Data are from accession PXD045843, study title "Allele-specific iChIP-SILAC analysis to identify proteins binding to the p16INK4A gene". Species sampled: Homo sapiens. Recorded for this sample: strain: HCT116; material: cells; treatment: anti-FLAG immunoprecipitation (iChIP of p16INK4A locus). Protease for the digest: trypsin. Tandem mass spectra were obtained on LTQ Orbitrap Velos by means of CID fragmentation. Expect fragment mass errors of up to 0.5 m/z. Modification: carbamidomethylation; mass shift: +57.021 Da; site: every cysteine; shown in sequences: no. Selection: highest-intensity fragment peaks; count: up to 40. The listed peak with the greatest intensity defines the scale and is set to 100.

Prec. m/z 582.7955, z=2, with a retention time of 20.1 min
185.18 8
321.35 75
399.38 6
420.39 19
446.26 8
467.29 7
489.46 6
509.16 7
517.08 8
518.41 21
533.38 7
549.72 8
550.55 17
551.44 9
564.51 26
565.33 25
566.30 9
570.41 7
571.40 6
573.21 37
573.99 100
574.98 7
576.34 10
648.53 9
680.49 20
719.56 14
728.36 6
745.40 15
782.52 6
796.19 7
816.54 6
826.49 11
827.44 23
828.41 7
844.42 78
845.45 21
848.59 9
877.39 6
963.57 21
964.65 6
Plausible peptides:
- NSDEADLVPAK[Label:13C(6)]: 0.99
Modified residues: a heavy SILAC label on K11; Mass error: -0.1 ppm; Source protein: Chromobox protein homolog 1 (CBX1, P83916); Position in protein: 140-150; Organism: Homo sapiens; Precursor neutral mass: 1163.576 Da; Order not fixed by the main ion series: N1-S2, P9-K11
Ions assigned: {"y3": 321.35, "y4": 420.39, "y5": 533.38, "y6": 648.53, "y7": 719.56, "y8": 848.59, "y9": 963.57, "b4": 446.26, "b7": 745.40, "b8": 844.42, "b2-NH3": 185.18, "b7-NH3": 728.36, "b8-H2O": 826.49, "b8-NH3": 827.44, "a8": 816.54, "precursor-H2O++": 573.99, "b8-NH3 isotope": 828.41, "b8 isotope": 845.45, "y9 isotope": 964.65}